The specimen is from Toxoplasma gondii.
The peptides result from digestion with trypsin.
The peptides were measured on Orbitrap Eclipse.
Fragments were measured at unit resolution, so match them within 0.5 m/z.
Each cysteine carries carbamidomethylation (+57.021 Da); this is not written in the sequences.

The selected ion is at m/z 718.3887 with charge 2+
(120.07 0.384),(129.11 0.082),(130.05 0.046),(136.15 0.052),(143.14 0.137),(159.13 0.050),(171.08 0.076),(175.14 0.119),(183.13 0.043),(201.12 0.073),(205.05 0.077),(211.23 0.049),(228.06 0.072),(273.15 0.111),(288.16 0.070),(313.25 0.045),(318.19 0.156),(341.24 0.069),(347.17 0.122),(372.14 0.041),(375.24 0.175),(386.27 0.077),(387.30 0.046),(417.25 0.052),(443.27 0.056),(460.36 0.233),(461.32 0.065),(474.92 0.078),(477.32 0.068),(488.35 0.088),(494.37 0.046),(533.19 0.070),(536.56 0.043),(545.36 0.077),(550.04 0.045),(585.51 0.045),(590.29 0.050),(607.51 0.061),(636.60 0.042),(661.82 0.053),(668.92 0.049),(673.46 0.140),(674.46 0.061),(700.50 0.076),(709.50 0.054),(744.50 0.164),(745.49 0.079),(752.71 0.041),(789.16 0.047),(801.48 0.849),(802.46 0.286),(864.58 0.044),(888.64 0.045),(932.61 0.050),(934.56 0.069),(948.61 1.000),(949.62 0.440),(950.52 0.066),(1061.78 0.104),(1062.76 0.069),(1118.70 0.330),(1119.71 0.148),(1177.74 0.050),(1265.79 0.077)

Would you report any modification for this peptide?
No modifications to list.

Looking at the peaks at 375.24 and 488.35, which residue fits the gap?
The gap comes to 113.11. The residue that fits is leucine or isoleucine (L/I), residue mass 113.08.

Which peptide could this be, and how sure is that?
GLFGLFGAQQELR
Match confidence: firm

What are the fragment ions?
{"y_8": 948.61, "y_7": 801.48, "y_8 iso1": 949.62, "imm F": 120.07, "y_10": 1118.70, "y_7 iso1": 802.46, "a_5": 460.36, "b_4": 375.24, "y_6": 744.50, "b_3": 318.19, "y_10 iso1": 1119.71, "y_5": 673.46, "a_2": 143.14, "a_4": 347.17, "y_1": 175.14, "y_9": 1061.78, "b_5": 488.35, "y_8^2+": 474.92, "y_4": 545.36, "y_11": 1265.79, "b_2": 171.08, "y_2": 288.16, "y_9 iso1": 1062.76, "a_6": 607.51, "parent-H2O^2+": 709.50, "y_3": 417.25}

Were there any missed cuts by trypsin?
None.

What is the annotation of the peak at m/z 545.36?
The peak at m/z 545.36 is the ion y_4, which here means the last 4 residues (QELR), charge 1+.

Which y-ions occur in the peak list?
y1, y2, y3, y4, y5, y6, y7, y8, y9, y10 and y11.

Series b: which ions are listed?
b2, b3, b4 and b5.